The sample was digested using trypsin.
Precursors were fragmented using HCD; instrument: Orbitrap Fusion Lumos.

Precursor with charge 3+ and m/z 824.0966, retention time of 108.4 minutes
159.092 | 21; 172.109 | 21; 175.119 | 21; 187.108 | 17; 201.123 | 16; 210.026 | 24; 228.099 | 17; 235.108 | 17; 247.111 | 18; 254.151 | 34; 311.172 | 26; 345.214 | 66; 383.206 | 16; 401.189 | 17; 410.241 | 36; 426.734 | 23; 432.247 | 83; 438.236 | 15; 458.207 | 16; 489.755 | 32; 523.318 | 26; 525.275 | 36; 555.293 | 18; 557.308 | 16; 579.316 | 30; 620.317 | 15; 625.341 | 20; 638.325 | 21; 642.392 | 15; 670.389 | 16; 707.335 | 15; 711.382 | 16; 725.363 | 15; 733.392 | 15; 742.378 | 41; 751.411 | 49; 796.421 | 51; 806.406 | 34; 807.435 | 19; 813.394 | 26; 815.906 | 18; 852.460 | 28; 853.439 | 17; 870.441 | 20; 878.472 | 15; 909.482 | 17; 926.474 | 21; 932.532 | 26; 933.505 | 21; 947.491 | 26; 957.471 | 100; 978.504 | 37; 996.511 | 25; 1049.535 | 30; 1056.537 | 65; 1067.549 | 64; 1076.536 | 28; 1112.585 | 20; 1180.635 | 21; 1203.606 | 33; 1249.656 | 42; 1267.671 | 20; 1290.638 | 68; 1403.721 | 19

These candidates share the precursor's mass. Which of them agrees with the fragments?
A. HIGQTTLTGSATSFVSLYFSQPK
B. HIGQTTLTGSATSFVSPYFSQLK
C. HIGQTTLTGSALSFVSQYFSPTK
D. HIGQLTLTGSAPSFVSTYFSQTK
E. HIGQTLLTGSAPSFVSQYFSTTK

C. Matched b and y ions: 8 for A, 8 for B, 19 for C, 0 for D and 0 for E.

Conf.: almost certain
Explained peaks:
m/z 345.214: y3 +PTK
m/z 432.247: y4 +S
m/z 579.316: y5 +F
m/z 742.378: y6 +Y
m/z 870.441: y7 +Q
m/z 957.471: y8 +S
m/z 1056.537: y9 +V
m/z 1203.606: y10 +F
m/z 1290.638: y11 +S
m/z 1403.721: y12 +L
m/z 638.325: b6
m/z 751.411: b7 +L
m/z 852.460: b8 +T
m/z 426.734: b8^2
m/z 909.482: b9 +G
m/z 996.511: b10 +S
m/z 1067.549: b11 +A
m/z 1180.635: b12 +L
m/z 1267.671: b13 +S
m/z 620.317: b6-18
m/z 978.504: b10-18
m/z 489.755: b10-18^2
m/z 1049.535: b11-18
m/z 525.275: b11-18^2
m/z 1249.656: b13-18
m/z 187.108: internal VS
m/z 201.123: internal LS
m/z 235.108: internal SF